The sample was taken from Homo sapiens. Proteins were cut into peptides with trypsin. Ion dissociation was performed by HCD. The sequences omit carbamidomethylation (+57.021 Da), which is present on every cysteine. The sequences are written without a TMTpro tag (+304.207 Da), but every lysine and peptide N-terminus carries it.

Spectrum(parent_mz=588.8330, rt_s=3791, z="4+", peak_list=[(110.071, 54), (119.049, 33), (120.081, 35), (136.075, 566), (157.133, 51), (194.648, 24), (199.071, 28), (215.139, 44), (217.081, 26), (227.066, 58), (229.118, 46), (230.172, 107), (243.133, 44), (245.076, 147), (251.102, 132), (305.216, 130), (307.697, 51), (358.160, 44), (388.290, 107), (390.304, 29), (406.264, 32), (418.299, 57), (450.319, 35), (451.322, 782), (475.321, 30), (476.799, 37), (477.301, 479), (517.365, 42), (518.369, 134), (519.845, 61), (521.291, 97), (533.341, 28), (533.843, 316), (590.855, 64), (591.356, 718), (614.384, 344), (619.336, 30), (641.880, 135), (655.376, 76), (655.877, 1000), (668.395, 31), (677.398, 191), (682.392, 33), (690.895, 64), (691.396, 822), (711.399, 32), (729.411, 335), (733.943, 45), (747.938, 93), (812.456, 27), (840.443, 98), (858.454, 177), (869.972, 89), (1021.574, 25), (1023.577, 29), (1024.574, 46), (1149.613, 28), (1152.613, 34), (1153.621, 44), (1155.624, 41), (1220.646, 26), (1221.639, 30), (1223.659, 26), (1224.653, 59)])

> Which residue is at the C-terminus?
K = lysine.

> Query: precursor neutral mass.
Multiplying (m/z − 1.00728) by 4 gives a neutral mass of 2351.303 Da.

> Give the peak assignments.
imm Y (136.075), internal LE-CO (215.139), internal DE-CO (217.081), internal DE-H2O (227.066), internal LD (229.118), internal LE (243.133), internal DE (245.076), whole tag (305.216), y2^2 (307.697), internal LDE (358.160), b1 (406.264), y1 (451.322), b3^2 (477.301), b2 (521.291), b4^2 (533.843), b5^2 (591.356), y2 (614.384), b6^2 (655.877), b7-H2O^2 (682.392), b7^2 (691.396), y3-H2O (711.399), y3 (729.411), b8^2 (747.938), b9^2 (812.456), y4-H2O (840.443), y4 (858.454), b10^2 (869.972), y6-H2O (1024.574)

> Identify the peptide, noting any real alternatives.
TDKLDEALEDYK, almost certain

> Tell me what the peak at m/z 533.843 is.
m/z 533.843: b4^2, the first 4 residues (TDKL), charge 2+.

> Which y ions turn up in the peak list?
y1, y2, y3 and y4.